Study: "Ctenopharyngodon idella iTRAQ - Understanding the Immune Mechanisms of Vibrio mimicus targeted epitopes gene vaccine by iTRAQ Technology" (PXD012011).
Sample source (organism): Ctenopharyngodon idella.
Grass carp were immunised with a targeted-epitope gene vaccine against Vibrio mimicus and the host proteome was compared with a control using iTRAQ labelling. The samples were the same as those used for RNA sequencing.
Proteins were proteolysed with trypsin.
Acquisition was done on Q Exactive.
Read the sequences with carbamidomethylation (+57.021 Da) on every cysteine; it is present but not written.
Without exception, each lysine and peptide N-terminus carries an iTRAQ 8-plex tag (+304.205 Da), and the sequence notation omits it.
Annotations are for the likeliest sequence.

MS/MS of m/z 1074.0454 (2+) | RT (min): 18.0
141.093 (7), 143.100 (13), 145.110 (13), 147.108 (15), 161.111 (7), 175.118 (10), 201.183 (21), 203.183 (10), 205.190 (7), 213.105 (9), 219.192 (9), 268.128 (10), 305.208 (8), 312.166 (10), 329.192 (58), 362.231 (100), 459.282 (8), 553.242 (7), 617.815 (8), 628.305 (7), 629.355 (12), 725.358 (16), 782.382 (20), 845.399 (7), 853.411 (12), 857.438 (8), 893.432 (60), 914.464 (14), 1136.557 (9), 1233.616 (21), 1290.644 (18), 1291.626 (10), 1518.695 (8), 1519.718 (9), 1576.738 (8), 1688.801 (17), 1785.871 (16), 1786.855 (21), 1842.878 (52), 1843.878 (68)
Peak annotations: 175.118 = y1, 268.128 = internal PP(+15.99)G, 312.166 = y3-NH3, 329.192 = y3, 362.231 = b1, 459.282 = b2, 553.242 = internal PP(+15.99)GPMG, 628.305 = y6, 629.355 = b4, 725.358 = y7, 782.382 = y8, 853.411 = y9, 857.438 = b6, 893.432 = y19^2+, 914.464 = b7, 1136.557 = y12, 1233.616 = y13, 1290.644 = y14, 1688.801 = y18, 1785.871 = y19
Proposed peptide: GPP(+15.99)GPMGPP(+15.99)GLAGPP(+15.99)GEPGR
Match confidence: moderate
Next best: none found